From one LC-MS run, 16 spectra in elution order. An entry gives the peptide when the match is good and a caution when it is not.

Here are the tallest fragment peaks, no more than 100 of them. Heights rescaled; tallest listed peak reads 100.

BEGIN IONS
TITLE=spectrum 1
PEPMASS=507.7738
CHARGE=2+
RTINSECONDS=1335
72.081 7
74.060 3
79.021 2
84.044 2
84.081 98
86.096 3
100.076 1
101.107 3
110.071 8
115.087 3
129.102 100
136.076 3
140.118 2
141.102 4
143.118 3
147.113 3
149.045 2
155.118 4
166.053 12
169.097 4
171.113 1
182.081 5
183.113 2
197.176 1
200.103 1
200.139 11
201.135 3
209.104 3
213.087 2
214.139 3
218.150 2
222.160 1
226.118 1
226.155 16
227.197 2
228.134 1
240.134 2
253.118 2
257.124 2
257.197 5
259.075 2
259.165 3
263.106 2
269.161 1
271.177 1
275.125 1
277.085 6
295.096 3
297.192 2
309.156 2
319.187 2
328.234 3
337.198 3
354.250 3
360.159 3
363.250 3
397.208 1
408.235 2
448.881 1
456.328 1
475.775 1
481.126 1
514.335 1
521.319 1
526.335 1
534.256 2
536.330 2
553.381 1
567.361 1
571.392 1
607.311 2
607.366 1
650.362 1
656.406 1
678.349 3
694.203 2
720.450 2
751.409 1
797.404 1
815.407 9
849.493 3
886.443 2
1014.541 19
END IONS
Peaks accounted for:
84.044 → immonium E-18
84.081 → immonium K-17
86.096 → immonium L/I
101.107 → a1
110.071 → immonium H
166.053 → y1
183.113 → b2-17
200.139 → b2
277.085 → y2-18
295.096 → y2
319.187 → b3-18
337.198 → b3
408.235 → b4
475.775 → p-64^2
536.330 → b5
607.311 → y5
607.366 → b6
678.349 → y6
720.450 → b7
751.409 → y7-64
797.404 → y7-18
815.407 → y7
849.493 → b8
886.443 → y8
1014.541 → p
Peptide matches:
  KAHAKAIEM[Oxidation] (very high)
PTMs: oxidation on M9
Formula: C43H75N13O13S
Precursor error: +0.2 ppm

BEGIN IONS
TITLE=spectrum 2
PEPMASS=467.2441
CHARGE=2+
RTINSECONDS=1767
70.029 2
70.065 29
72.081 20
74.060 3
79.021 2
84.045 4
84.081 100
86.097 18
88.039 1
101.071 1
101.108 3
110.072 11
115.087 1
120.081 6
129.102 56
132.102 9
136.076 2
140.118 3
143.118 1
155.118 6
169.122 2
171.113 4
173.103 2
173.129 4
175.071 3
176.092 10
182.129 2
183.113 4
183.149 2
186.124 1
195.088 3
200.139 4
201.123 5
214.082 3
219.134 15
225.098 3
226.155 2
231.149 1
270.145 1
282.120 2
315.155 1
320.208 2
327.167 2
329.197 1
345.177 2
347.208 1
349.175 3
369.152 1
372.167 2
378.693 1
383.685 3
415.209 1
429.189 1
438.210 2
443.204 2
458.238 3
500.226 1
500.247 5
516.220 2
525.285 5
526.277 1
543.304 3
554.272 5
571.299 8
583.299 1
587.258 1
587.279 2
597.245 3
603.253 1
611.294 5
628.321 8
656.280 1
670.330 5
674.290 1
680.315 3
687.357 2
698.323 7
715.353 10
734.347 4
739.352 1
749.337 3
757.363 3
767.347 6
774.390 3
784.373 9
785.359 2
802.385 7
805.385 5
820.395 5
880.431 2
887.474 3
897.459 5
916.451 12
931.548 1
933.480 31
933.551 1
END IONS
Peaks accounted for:
84.081 → immonium K-17
86.097 → immonium L/I
101.108 → a1
110.072 → immonium H
120.081 → immonium F
132.102 → y1
182.129 → b2-18
183.113 → b2-17
200.139 → b2
201.123 → y2-18
219.134 → y2
282.120 → internal SHG
329.197 → b3-18
345.177 → y4-18
347.208 → b3
349.175 → b7-18^2
369.152 → internal SHGS
372.167 → internal FSH
429.189 → internal FSHG
443.204 → internal AFSH
458.238 → p-18^2
500.247 → y5
543.304 → a5
554.272 → b5-17
571.299 → b5
587.279 → y6
611.294 → b6-17
628.321 → b6
687.357 → a7
698.323 → b7-17
715.353 → b7
734.347 → y7
774.390 → a8
784.373 → b8-18
785.359 → b8-17
802.385 → b8
805.385 → y8
933.480 → p
Peptide matches:
  KAFSHGSSL (very high)
PTMs: none
Formula: C41H64N12O13
Precursor error: +2.2 ppm

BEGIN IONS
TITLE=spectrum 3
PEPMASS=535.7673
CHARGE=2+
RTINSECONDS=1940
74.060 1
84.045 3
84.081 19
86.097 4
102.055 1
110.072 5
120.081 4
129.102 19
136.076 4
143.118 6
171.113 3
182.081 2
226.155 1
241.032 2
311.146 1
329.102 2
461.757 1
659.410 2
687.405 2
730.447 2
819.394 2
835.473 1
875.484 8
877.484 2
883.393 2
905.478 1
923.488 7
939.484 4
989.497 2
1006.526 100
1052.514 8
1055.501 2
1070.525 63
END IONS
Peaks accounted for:
102.055 → y1-64
120.081 → immonium F
143.118 → a2
171.113 → b2
659.410 → a6
687.405 → b6
877.484 → a8
883.393 → y7-17
905.478 → b8
1070.525 → p
Peptide matches:
  AVFRGRMSM[Oxidation] (low)
  AVFRGRM[Oxidation]SM (very low)
The site of the modification is ambiguous.

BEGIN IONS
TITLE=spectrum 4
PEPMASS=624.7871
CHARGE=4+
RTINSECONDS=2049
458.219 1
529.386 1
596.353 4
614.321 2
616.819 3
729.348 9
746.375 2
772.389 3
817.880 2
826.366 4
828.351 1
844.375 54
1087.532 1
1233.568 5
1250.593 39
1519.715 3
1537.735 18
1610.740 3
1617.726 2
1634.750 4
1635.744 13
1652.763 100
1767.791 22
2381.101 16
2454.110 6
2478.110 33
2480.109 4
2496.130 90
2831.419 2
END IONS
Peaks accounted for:
458.219 → b3
614.321 → b4
729.348 → b5
817.880 → y16-18^2
826.366 → b6-18
844.375 → b6
1634.750 → y16-18
1635.744 → y16-17
1652.763 → y16
1767.791 → y17
2496.130 → p
Peptide matches:
  [Acetyl]-MQRRDDPAARMSRSSGRSGSMD (low)

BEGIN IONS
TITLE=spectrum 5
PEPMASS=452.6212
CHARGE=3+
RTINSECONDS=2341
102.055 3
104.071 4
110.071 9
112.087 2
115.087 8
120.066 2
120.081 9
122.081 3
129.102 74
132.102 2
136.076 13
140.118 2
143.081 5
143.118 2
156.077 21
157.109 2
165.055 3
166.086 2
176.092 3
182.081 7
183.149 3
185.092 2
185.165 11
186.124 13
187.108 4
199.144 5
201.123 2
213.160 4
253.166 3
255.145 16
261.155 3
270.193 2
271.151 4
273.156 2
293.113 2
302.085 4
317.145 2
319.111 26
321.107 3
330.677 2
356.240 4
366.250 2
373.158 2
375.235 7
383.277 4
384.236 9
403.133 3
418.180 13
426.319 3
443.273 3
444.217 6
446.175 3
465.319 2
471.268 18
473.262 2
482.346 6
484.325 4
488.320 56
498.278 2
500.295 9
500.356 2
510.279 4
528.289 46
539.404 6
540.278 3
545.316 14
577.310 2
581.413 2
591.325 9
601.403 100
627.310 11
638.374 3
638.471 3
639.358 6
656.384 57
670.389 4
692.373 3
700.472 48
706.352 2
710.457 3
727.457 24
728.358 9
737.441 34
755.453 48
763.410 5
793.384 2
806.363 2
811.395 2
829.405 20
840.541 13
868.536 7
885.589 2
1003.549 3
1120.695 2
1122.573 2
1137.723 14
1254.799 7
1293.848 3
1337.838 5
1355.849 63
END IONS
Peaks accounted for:
102.055 → y1-18
112.087 → immonium R-17
120.066 → y1
185.165 → internal VI-28
186.124 → internal GK
201.123 → y2-18
213.160 → internal VI
255.145 → internal SGK-18
270.193 → internal LR
271.151 → b2
273.156 → internal SGK
356.240 → a3
375.235 → y3
383.277 → internal ILR
384.236 → b3
443.273 → a4
471.268 → b4
482.346 → internal VILR
488.320 → y4
500.295 → a5
510.279 → b5-18
528.289 → b5
601.403 → y5
638.374 → b6-18
639.358 → b6-17
656.384 → b6
700.472 → y6
727.457 → a7
737.441 → b7-18
755.453 → b7
840.541 → a8
868.536 → b8
885.589 → y8
1120.695 → b10-17
1137.723 → b10
1355.849 → p
Peptide matches:
  RNLSGKVILRVT (very high)
PTMs: none
Formula: C59H110N20O16
Precursor error: +0.7 ppm

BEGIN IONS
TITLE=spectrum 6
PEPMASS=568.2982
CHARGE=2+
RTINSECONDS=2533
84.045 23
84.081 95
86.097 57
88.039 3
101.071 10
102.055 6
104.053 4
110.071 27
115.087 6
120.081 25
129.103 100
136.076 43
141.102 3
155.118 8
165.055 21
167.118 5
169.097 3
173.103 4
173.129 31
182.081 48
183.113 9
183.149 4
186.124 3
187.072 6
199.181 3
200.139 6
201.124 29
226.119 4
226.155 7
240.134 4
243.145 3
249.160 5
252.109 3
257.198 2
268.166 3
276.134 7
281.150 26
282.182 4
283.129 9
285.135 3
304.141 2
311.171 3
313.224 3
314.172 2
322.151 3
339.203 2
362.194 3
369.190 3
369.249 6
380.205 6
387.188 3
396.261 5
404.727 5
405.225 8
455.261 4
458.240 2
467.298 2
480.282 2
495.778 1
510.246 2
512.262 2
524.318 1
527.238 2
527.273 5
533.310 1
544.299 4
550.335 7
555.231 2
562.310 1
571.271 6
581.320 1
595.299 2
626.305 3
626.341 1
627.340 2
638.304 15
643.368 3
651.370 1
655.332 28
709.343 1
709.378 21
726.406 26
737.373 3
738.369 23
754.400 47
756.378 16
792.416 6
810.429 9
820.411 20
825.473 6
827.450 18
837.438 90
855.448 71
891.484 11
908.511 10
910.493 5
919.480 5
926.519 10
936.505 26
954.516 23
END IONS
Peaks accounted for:
84.045 → immonium Q-17
84.081 → immonium K-17
101.071 → immonium Q
110.071 → immonium H
120.081 → immonium F
136.076 → immonium Y
173.129 → internal VT-28
182.081 → y1
183.113 → internal VT-18
201.124 → internal VT
226.119 → b2-17
243.145 → b2
252.109 → internal NH
276.134 → internal FQ
281.150 → y2
285.135 → internal HF
362.194 → b3-18
369.190 → b6-17^2
380.205 → b3
510.246 → b4-17
512.262 → internal HFQV
527.238 → internal NHFQ
527.273 → b4
627.340 → a5
638.304 → b5-17
655.332 → b5
726.406 → a6
737.373 → b6-17
754.400 → b6
827.450 → a7
837.438 → b7-18
855.448 → b7
926.519 → a8
936.505 → b8-18
954.516 → b8
Peptide matches:
  KNHFQVTVY (very high)
PTMs: none
Formula: C53H78N14O14
Precursor error: -0.3 ppm

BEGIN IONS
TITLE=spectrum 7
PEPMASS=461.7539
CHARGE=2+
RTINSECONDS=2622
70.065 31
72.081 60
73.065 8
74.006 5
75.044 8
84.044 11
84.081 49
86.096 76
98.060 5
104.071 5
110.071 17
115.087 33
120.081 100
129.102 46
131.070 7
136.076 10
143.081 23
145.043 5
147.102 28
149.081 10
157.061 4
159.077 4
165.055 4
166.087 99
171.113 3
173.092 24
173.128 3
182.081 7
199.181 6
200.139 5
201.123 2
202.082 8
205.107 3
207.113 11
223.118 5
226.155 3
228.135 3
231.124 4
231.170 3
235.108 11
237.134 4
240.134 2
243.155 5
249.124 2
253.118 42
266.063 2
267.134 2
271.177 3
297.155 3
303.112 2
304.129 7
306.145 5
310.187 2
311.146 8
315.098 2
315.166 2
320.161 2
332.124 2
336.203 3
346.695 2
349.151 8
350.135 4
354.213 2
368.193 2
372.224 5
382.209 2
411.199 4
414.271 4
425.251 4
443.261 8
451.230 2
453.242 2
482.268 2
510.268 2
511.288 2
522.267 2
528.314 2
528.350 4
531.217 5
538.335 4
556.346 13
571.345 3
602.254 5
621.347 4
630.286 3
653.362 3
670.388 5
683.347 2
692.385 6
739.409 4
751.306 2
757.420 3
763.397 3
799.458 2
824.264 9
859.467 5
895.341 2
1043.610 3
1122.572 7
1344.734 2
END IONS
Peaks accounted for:
84.081 → immonium K-17
86.096 → immonium L/I
115.087 → a2
120.081 → immonium F
143.081 → b2
166.087 → y1
173.092 → internal TA
200.139 → internal AK
202.082 → internal NS
228.135 → internal LN
235.108 → y2-18
253.118 → y2
271.177 → b3
297.155 → internal LNS-18
315.166 → internal LNS
349.151 → y3-18
350.135 → y3-17
354.213 → b4-18
372.224 → b4
414.271 → internal KTAL
425.251 → b5-18
443.261 → b5
453.242 → p-17^2
528.350 → a6
538.335 → b6-18
556.346 → b6
653.362 → b7-17
670.388 → b7
739.409 → b8-18
757.420 → b8
763.397 → y7-17
Peptide matches:
  AAKTALNSF (very high)
PTMs: none
Formula: C41H67N11O13
Precursor error: +1.4 ppm

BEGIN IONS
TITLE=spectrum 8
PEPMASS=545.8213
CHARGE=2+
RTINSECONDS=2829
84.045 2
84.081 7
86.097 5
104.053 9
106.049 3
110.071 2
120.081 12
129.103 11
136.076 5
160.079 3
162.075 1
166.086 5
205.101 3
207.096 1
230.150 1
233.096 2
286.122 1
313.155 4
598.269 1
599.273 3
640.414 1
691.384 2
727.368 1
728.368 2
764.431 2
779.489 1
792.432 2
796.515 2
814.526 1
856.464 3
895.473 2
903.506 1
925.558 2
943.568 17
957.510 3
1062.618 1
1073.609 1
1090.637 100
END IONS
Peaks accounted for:
84.045 → immonium E-18
86.097 → immonium L/I
120.081 → immonium F
166.086 → y1
640.414 → b6
764.431 → y6
779.489 → b7-17
796.515 → b7
903.506 → y7-17
925.558 → b8
1090.637 → p
Peptide matches:
  VARSILREF (high)
PTMs: none
Formula: C49H83N15O13
Precursor error: -1.3 ppm

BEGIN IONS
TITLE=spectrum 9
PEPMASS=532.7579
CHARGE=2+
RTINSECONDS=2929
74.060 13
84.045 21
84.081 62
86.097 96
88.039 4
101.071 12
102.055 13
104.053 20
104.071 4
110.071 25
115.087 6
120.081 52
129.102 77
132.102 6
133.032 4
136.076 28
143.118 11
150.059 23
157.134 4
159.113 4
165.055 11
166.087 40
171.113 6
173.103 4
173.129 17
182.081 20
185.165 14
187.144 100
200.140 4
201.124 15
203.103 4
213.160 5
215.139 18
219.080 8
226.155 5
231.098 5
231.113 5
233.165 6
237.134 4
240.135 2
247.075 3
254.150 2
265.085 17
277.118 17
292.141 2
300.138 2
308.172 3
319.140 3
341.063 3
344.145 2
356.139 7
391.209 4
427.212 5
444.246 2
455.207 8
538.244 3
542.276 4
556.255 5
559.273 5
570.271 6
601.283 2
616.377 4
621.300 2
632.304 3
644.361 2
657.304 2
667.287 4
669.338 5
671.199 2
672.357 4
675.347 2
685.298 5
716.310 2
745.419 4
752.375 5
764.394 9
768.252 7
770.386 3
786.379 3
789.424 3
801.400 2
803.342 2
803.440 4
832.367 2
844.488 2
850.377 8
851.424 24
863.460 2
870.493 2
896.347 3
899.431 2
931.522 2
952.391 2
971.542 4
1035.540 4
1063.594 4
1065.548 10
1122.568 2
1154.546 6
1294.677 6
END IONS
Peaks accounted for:
74.060 → a1
84.045 → immonium E-18
86.097 → immonium L/I
102.055 → immonium E
104.053 → immonium M
110.071 → immonium H
120.081 → immonium F
166.087 → y1
187.144 → a2
215.139 → b2
277.118 → y2-18
308.172 → internal AHV
356.139 → internal M[Oxidation]AH
455.207 → internal M[Oxidation]AHV
542.276 → a5
570.271 → b5
632.304 → y5
669.338 → b6
752.375 → b7-18
770.386 → b7
786.379 → y7-64
832.367 → y7-18
850.377 → y7
899.431 → b8
Peptide matches:
  TIM[Oxidation]AHVTEF (very high)
PTMs: oxidation on M3
Formula: C47H73N11O15S
Precursor error: +0.4 ppm
Looks chimeric with: MSVEVRQTL (2+), giving y1 132.102, b2 219.080, y5 616.377, y6 745.419, y7 844.488, y8 931.522

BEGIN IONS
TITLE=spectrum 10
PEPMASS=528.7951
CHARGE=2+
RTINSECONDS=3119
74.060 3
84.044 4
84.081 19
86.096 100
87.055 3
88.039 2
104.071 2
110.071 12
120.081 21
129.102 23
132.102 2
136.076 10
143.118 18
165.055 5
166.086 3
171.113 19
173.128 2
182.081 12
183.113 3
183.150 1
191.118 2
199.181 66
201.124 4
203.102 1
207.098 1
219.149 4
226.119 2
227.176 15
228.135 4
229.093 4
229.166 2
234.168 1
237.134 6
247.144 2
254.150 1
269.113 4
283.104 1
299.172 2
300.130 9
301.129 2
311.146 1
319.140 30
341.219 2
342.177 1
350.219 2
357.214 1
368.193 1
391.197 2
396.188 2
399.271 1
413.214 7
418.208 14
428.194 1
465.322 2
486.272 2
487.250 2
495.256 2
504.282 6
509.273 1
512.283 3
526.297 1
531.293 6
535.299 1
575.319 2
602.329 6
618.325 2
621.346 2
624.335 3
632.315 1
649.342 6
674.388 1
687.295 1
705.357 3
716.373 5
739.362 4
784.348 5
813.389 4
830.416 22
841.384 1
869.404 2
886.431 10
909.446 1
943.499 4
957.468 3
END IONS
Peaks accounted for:
86.096 → immonium L/I
87.055 → immonium N
110.071 → immonium H
136.076 → immonium Y
182.081 → y1
199.181 → a2
227.176 → b2
228.135 → internal IN
229.093 → internal NN
237.134 → internal VH
299.172 → internal NAI
300.130 → internal NNA
301.129 → y2-18
319.140 → y2
341.219 → b3
342.177 → internal INN
350.219 → internal IVH
413.214 → internal INNA
418.208 → y3
509.273 → b5-17
526.297 → b5
531.293 → y4
602.329 → y5
716.373 → y6
813.389 → y7-17
830.416 → y7
943.499 → y8
Peptide matches:
  IINNAIVHY (very high)
PTMs: none
Formula: C49H77N13O13
Precursor error: -0.7 ppm
Looks chimeric with: VAFDKINSY (2+), giving b2 171.113, y2 269.113, y5 624.335, b6 674.388, y6 739.362, y7 886.431, y8 957.468

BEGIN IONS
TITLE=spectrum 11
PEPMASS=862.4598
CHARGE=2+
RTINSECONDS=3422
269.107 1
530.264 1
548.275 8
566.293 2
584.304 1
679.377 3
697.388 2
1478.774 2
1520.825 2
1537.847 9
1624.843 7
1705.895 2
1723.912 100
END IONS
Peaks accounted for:
1478.774 → b13
1520.825 → y13-17
1537.847 → y13
1723.912 → p
Peptide matches:
  GEPLSYTRFSLARQV (low)

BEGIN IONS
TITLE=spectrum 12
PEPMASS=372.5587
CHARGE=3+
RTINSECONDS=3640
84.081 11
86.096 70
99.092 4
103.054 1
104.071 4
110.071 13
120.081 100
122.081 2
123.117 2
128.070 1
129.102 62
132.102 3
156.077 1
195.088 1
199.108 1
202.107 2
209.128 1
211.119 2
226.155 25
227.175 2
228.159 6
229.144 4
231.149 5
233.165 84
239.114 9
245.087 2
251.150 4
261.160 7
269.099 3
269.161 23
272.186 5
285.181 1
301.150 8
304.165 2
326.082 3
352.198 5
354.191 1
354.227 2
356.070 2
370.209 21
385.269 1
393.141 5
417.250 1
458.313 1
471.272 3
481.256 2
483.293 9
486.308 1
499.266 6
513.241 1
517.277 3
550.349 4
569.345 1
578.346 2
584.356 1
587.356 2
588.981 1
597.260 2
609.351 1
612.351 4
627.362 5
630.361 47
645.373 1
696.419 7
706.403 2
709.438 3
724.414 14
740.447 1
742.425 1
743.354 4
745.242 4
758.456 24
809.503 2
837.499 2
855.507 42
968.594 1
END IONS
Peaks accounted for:
84.081 → immonium K-17
86.096 → immonium L/I
110.071 → immonium H
120.081 → immonium F
132.102 → y1
211.119 → internal TH-28
226.155 → internal PK
233.165 → a2
239.114 → internal TH
251.150 → y2-18
261.160 → b2
269.161 → y2
352.198 → y3-18
370.209 → y3
458.313 → a4
483.293 → y4
486.308 → b4
499.266 → internal FITH
587.356 → internal PKFIT
612.351 → y5-18
630.361 → y5
724.414 → internal PKFITH
740.447 → y6-18
758.456 → y6
837.499 → y7-18
855.507 → y7
968.594 → y8
Peptide matches:
  FIPKFITHL (very high)
PTMs: none
Formula: C57H86N12O11
Precursor error: +0.3 ppm

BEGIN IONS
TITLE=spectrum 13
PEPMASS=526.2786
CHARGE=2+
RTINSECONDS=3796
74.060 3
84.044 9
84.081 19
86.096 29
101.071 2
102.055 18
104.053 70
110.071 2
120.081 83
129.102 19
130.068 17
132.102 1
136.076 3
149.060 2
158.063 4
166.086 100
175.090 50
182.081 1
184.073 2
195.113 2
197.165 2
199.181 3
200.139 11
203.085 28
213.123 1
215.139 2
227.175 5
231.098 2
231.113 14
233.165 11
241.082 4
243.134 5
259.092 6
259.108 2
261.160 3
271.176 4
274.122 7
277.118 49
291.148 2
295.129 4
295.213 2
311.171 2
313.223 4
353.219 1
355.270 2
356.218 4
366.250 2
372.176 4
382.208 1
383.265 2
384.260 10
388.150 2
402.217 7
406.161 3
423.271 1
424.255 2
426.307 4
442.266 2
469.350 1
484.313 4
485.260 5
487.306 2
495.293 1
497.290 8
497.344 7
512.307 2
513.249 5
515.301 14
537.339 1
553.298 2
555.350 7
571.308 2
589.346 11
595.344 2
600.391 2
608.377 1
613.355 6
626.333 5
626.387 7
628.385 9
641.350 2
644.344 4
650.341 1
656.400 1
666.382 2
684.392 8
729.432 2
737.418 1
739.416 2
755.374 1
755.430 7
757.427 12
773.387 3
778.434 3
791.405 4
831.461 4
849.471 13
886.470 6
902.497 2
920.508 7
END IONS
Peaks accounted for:
84.044 → immonium E-18
84.081 → immonium K-17
86.096 → immonium L/I
102.055 → immonium E
104.053 → immonium M
120.081 → immonium F
166.086 → y1
175.090 → a2
199.181 → internal IL-28
200.139 → internal AK
203.085 → b2
215.139 → internal LE-28
227.175 → internal IL
231.098 → internal EE-28
241.082 → internal EE-18
243.134 → internal LE
259.092 → internal EE
271.176 → internal AAK
274.122 → b3
277.118 → y2-18
295.129 → y2
313.223 → internal AKI
355.270 → internal KIL
356.218 → internal ILE
372.176 → internal LEE
384.260 → internal AAKI
402.217 → b4
406.161 → y3-18
426.307 → internal AKIL
484.313 → internal KILE
485.260 → internal ILEE
487.306 → a5
497.290 → b5-18
515.301 → b5
600.391 → a6
628.385 → b6
650.341 → y5
729.432 → a7
739.416 → b7-18
757.427 → b7
778.434 → y6
831.461 → y7-18
849.471 → y7
886.470 → b8
902.497 → y8-18
920.508 → y8
Peptide matches:
  MAAKILEEF (very high)
PTMs: none
Formula: C48H78N10O14S
Precursor error: +0.6 ppm

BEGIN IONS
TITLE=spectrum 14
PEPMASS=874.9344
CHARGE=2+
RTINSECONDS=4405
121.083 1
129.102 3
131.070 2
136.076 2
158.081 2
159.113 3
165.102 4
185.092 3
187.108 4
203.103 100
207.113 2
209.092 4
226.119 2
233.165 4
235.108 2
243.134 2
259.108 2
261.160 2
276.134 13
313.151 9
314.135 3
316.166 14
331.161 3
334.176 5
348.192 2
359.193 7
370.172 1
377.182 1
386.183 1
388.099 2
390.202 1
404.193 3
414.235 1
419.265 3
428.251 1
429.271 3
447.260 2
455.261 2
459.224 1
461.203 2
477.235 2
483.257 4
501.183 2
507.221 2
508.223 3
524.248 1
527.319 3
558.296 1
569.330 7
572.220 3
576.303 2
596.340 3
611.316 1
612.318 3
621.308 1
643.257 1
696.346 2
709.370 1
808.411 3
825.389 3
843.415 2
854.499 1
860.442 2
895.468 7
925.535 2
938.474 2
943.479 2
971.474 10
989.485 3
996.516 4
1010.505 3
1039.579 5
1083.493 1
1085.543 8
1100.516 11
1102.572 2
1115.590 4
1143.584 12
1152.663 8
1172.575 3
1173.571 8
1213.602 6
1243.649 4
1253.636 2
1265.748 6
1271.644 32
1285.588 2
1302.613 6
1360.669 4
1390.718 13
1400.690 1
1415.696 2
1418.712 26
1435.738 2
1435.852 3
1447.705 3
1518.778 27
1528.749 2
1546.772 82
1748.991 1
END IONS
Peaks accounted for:
136.076 → immonium Y
159.113 → a2
185.092 → y2-18
187.108 → b2
203.103 → y2
207.113 → internal SF-28
226.119 → internal QP
233.165 → internal FL-28
235.108 → internal SF
243.134 → internal LE
261.160 → internal FL
276.134 → internal FQ
313.151 → y3-18
314.135 → y3-17
316.166 → b3-18
331.161 → y3
334.176 → b3
348.192 → internal SFL
377.182 → internal TFQ
390.202 → internal FLE
404.193 → internal QFQ
419.265 → a4
447.260 → b4
461.203 → y4-17
477.235 → internal SFLE
524.248 → internal TFQF
558.296 → b5-18
576.303 → b5
895.468 → b7
996.516 → b8
1010.505 → y8
1115.590 → a9
1143.584 → b9
1173.571 → y9
1243.649 → a10
1253.636 → b10-18
1271.644 → b10
1285.588 → y10-17
1302.613 → y10
1390.718 → a11
1400.690 → b11-18
1415.696 → y11
1418.712 → b11
1518.778 → a12
1528.749 → b12-18
1546.772 → b12
Peptide matches:
  VSFLEYRTFQFQPS (very high)
PTMs: none
Formula: C83H117N19O23
Precursor error: -1.6 ppm

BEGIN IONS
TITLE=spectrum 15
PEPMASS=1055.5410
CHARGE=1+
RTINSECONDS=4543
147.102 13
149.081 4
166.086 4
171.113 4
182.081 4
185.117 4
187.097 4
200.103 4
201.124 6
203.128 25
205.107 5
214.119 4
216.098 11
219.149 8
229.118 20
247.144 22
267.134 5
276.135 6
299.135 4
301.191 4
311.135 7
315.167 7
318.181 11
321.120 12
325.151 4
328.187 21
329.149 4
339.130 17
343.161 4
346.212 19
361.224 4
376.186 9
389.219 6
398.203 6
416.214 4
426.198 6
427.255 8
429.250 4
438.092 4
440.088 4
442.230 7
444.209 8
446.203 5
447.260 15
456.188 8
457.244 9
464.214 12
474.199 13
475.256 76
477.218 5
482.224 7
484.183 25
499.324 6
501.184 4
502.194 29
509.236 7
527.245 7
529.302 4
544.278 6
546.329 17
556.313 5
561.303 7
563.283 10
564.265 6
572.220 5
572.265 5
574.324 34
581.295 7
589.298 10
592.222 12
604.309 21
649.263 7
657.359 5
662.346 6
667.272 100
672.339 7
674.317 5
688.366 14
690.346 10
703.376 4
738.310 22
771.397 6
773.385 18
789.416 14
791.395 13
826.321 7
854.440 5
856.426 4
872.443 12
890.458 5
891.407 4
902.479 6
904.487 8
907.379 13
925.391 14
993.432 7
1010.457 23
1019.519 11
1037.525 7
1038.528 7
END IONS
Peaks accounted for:
166.086 → y1
219.149 → a2
247.144 → b2
267.134 → y2
315.167 → internal VNT
325.151 → internal EVN-18
328.187 → internal VVE
343.161 → internal EVN
346.212 → b3
416.214 → internal VNTT
427.255 → internal VVEV
442.230 → internal VEVN
444.209 → internal EVNT
447.260 → a4
457.244 → b4-18
464.214 → y4-18
475.256 → b4
482.224 → y4
546.329 → a5
556.313 → b5-18
563.283 → y5-18
564.265 → y5-17
574.324 → b5
581.295 → y5
688.366 → b6
771.397 → b7-18
789.416 → b7
791.395 → y7-18
890.458 → b8
1037.525 → p-18
1038.528 → p-18 iso1
Peptide matches:
  FVVEVNTTF (very high)
PTMs: none
Formula: C50H74N10O15
Precursor error: +0.2 ppm

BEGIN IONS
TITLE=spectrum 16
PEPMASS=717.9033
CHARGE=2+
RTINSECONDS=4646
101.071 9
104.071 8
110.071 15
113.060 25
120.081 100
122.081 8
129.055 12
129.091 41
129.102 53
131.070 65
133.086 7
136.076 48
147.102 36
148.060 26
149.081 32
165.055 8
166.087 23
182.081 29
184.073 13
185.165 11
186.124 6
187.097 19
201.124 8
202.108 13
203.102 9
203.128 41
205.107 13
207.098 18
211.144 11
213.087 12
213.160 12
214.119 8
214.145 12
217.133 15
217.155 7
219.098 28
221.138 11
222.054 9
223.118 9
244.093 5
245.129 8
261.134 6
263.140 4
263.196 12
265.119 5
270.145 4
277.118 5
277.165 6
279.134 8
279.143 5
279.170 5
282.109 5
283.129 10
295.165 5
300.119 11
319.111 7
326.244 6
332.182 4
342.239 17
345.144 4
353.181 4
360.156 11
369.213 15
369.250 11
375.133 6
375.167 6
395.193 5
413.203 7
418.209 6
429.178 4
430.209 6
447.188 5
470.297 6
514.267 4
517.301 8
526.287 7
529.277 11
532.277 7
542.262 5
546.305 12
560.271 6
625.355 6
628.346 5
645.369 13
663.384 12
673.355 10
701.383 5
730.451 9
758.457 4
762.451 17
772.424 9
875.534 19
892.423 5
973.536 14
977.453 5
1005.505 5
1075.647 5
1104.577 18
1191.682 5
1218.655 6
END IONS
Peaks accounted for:
120.081 → immonium F
217.133 → a2
217.155 → y2
245.129 → b2
360.156 → b3
429.178 → b4-18
447.188 → b4
532.277 → a5
542.262 → b5-18
560.271 → b5
663.384 → y6
673.355 → b6
762.451 → y7
772.424 → b7
875.534 → y8
1075.647 → y10
1218.655 → b11
Peptide matches:
  FPDSLIVKGFNVV (very high)
PTMs: none
Formula: C69H107N15O18
Precursor error: +0.1 ppm

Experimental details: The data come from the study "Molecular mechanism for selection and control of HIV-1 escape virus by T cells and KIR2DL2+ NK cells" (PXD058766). The study's record names Homo sapiens and Human immunodeficiency virus 1. Sample details: strain: CD4.221-C*12:02; material: B lymphoblastoid cells; treatment: HIV-1 NL4-3 PolV472A infection; genotype: virus Pol V472A mutant; time: 3 days post infection; extract: HLA class I peptides (W6/32 immunoprecipitation); fraction: even fraction pool. No protease was used to prepare these peptides. What were the spectra measured on? Q Exactive HF.